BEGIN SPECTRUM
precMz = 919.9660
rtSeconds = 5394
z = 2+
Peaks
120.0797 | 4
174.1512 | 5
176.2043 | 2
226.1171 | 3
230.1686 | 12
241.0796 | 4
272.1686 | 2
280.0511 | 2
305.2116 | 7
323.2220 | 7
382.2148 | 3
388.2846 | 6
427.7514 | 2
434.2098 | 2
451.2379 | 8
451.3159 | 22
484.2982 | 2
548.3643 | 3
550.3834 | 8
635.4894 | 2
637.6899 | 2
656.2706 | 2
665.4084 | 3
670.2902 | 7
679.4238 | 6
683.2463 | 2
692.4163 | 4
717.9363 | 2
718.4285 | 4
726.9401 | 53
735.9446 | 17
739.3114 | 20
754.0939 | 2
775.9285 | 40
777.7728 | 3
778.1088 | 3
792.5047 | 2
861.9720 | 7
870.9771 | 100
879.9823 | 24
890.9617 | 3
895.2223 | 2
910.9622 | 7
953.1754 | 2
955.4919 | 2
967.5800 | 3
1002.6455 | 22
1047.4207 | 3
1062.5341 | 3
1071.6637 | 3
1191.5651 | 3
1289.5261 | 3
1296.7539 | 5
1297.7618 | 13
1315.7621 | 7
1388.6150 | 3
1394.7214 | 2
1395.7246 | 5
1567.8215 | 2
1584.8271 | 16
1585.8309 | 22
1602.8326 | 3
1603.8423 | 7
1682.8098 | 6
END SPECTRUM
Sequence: (ac)-MDPQRS(ph)PLLEVK(tmtpro)
Estimated probability: 0.99
Elemental formula: C71[13C]7H133N18[15N]2O26PS
Calculated monoisotopic mass: 1837.9334 Da
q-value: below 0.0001
Fragment assignments: 226.1171 [internal PQ] | 305.2116 [intact tag] | 382.2148 [internal PQR] | 451.3159 [y1] | 550.3834 [y2] | 670.2902 [b5] | 679.4238 [y3] | 726.9401 [y10-H3PO4^2] | 739.3114 [b6-H3PO4] | 775.9285 [y10^2] | 792.5047 [y4] | 870.9771 [prec-H3PO4^2] | 910.9622 [prec-H2O^2] | 1002.6455 [y6] | 1047.4207 [b8] | 1062.5341 [b9-H3PO4] | 1071.6637 [y7-H3PO4] | 1191.5651 [b10-H3PO4] | 1388.6150 [b11]

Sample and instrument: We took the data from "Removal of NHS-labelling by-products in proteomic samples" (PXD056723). The study covers Homo sapiens and Bos taurus. Sample details: strain: Expi293; material: cell line tryptic peptides; treatment: pooled quench conditions; extract: phosphopeptide enriched (Zr IMAC); pooled channels: Tris, hydroxylamine, methylamine quench. Enzyme used for proteolysis: trypsin. The fragmentation method was HCD, and the measurements were made on Orbitrap Ascend.